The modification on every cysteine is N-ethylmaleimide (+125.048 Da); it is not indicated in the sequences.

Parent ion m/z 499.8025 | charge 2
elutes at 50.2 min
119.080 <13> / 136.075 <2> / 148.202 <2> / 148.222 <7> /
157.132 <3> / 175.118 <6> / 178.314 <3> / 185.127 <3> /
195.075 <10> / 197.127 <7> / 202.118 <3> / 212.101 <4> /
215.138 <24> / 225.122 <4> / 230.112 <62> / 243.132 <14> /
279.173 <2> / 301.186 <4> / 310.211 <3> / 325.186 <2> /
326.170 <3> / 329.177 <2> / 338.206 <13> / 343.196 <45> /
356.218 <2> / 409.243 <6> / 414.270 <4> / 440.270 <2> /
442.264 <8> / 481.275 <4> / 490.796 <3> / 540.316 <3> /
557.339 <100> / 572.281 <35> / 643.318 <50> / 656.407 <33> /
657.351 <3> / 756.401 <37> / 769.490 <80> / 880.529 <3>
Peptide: TQLVPTALR
Est. probability: 0.95
Modified residues: none
Monoisotopic mass: 997.5920 Da
Precursor error: -1.6 ppm
Cleavages seen: 4 of 8
Stretches of unproven order: T1-Q2, P5-L8
Annotation: int(AL-CO) at 157.132, y1 at 175.118, int(AL) at 185.127, int(VP) at 197.127, a2 at 202.118, b2-H2O at 212.101, b2 at 230.112, y5(2+) at 279.173, int(LVP) at 310.211, b3-H2O at 325.186, b3-NH3 at 326.170, b3 at 343.196, a4 at 414.270, y8-H2O(2+) at 440.270, b4 at 442.264, precursor-H2O(2+) at 490.796, y5-NH3 at 540.316, y5 at 557.339, y6 at 656.407, y7 at 769.490, y8-NH3 at 880.529

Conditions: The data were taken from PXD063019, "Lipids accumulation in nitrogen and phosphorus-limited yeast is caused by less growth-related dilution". Species in the dataset: Yarrowia lipolytica and Rhodotorula toruloides. The sample: strain: IFO0880; material: cells; method: label-free data-dependent acquisition, Orbitrap Fusion Lumos. Digestion enzyme: trypsin. Dissociation method: HCD.